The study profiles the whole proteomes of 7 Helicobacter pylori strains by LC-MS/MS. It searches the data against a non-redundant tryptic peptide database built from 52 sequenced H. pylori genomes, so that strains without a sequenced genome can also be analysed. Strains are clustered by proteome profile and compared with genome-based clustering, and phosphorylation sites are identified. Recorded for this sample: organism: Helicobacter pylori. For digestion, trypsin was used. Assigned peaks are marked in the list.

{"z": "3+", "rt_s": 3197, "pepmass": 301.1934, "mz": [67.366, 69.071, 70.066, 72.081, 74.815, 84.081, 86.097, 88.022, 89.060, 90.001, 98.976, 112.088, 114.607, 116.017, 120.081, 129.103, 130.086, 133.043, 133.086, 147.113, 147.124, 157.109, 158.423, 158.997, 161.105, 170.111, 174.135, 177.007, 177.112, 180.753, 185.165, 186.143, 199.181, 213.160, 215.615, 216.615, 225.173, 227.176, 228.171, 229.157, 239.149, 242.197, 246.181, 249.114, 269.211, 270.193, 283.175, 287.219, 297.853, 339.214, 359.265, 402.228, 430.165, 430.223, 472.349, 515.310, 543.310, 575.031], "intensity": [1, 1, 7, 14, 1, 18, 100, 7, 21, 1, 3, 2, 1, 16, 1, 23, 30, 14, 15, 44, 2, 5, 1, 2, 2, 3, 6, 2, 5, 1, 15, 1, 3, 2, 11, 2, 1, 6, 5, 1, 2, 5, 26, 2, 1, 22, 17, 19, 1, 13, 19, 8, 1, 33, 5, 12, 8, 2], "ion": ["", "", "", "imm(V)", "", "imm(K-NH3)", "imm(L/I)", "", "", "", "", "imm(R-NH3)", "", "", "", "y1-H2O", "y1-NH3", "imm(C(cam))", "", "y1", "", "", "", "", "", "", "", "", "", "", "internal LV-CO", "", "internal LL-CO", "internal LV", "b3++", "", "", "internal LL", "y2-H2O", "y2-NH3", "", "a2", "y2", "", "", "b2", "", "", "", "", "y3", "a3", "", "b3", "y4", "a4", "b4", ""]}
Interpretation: RLC[+57.0215]LLVK
Estimated probability: 0.99
Not ruled out: none in contention
Modifications: carbamidomethylation on C3; Molecular formula: C40H76N12O9S; Matched intensity: 72%; Cleavages seen: 5 of 6; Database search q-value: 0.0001; Protein match: Glycine--tRNA ligase beta subunit (glyS, A0AAE7PBH4); Precursor neutral mass: 900.558 Da; Residues the ladder does not order: R1-L2